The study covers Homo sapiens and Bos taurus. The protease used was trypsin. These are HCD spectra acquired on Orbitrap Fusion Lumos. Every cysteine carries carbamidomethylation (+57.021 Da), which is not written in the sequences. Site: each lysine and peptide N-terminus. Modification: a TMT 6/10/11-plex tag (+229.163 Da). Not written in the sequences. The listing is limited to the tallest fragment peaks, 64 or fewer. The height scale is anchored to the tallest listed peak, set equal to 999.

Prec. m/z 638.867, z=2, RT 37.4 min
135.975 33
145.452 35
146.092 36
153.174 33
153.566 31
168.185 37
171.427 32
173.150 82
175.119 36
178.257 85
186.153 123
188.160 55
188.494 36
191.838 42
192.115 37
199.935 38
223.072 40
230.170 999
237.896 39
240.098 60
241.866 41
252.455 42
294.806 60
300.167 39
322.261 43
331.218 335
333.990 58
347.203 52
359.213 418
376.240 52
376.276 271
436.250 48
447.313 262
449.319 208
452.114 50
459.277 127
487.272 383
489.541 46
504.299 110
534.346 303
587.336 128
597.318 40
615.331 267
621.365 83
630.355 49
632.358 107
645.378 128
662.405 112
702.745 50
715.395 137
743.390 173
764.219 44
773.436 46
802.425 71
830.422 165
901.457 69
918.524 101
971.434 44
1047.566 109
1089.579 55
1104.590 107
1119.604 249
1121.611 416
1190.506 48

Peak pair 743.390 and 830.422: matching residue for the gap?
A residue mass of 87.032, that of serine (S), matches the observed gap of 87.032.

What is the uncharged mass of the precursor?
1275.719 Da = 2 × (m/z − 1.00728).

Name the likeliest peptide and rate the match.
EQQQSAK
Probability: 99%

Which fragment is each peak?
whole tag (230.170), b1 (359.213), b2 (487.272), a1 (331.218), y3 (534.346), y1 (376.276), b3 (615.331), y2 (447.313), b4 (743.390), b5 (830.422), a4 (715.395), y4-17 (645.378), a3 (587.336), a2 (459.277), y4 (662.405), y6 (918.524), a5 (802.425), b6 (901.457), p-17^2 (630.355), y5-17 (773.436), b3-18 (597.318)